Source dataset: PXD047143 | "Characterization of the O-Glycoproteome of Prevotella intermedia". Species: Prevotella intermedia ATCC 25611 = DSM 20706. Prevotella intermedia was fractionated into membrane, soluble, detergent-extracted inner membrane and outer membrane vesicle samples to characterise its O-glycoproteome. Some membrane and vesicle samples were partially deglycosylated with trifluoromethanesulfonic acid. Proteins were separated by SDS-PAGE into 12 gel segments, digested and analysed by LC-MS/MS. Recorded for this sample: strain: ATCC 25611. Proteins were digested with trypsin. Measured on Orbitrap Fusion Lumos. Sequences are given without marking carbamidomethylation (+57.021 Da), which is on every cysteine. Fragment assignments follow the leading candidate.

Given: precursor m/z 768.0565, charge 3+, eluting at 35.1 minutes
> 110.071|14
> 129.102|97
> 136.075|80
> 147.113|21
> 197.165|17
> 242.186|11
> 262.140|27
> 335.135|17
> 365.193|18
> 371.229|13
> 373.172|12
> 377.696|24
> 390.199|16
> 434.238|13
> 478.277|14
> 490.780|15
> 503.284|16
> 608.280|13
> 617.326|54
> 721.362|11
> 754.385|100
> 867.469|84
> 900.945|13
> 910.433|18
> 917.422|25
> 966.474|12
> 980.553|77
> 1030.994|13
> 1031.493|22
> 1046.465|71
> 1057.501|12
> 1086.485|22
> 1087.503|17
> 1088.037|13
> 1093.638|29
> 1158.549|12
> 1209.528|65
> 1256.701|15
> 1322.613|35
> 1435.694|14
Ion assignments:
mz,ion
147.113,y1+
262.140,y2+
390.199,y3+
503.284,y4+
617.326,y5+
754.385,y6+
377.696,y6++
867.469,y7+
434.238,y7++
980.553,y8+
490.780,y8++
1093.638,y9+
1256.701,y10+
966.474,y16++
1030.994,y17++
242.186,b2+
371.229,b3+
917.422,b8+
1046.465,b9+
1209.528,b10+
1322.613,b11+
1435.694,b12+
129.102,y1-H2O+
373.172,y3-NH3+
365.193,int(LHN)
478.277,int(ILHN)
110.071,immonium H
136.075,immonium Y
1031.493,y17++ isotope
Ranking:
1. KIESENTDEYIILHNIQDK (confidence 0.99)
Mods: none
Formula: C100H160N26O36
Error: -0.5 ppm
Neutral mass: 2301.148 Da
Order taken from the database: K1-I2, S4-D8